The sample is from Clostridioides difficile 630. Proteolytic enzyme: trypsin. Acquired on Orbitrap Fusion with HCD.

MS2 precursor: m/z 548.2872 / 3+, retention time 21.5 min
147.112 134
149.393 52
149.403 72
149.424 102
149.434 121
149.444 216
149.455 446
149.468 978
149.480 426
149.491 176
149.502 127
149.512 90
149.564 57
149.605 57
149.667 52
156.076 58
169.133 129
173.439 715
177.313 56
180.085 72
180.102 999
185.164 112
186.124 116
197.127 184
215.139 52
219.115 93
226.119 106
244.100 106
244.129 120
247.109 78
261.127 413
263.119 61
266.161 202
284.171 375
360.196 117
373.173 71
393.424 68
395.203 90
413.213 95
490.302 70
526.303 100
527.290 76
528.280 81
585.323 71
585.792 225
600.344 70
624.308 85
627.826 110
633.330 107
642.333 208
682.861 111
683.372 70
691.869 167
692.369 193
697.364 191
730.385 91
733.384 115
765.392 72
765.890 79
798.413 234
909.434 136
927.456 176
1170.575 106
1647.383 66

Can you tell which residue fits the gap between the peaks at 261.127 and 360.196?
Peak-to-peak difference 99.069; matches valine (V), residue mass 99.068.

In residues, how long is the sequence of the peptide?
Residue count: 14.

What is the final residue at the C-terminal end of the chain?
K, that is, lysine.

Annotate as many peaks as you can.
147.112 -> y1 +K, 284.171 -> y2 +H, 413.213 -> y3 +E, 526.303 -> y4 +I, 697.364 -> y6 +GN, 798.413 -> y7 +T, 927.456 -> y8 +E, 528.280 -> y9^2 +K, 1170.575 -> y10 +D, 585.792 -> y10^2, 642.333 -> y11^2 +L, 691.869 -> y12^2 +V, 765.392 -> y13^2 +M[Oxidation], 261.127 -> b2 +LM[Oxidation], 360.196 -> b3 +V, 266.161 -> y2-H2O, 395.203 -> y3-H2O, 909.434 -> y8-H2O, 633.330 -> y11-H2O^2, 682.861 -> y12-H2O^2, 733.384 -> y13-CH4SO^2, 197.127 -> b2-CH4SO, 373.173 -> int(DKE), 692.369 -> y12^2 isotope, 765.890 -> y13^2 isotope

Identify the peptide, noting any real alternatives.
LM[Oxidation]VLDKETGNIEHK, confident, 99%

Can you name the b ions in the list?
b2 and b3.

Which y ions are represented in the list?
y1, y2, y3, y4, y6, y7, y8, y9, y10, y11, y12 and y13.

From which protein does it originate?
S-adenosylmethionine:tRNA ribosyltransferase-isomerase (queA, Q183N9), residues 28 to 41.

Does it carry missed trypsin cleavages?
1 in total, after K6.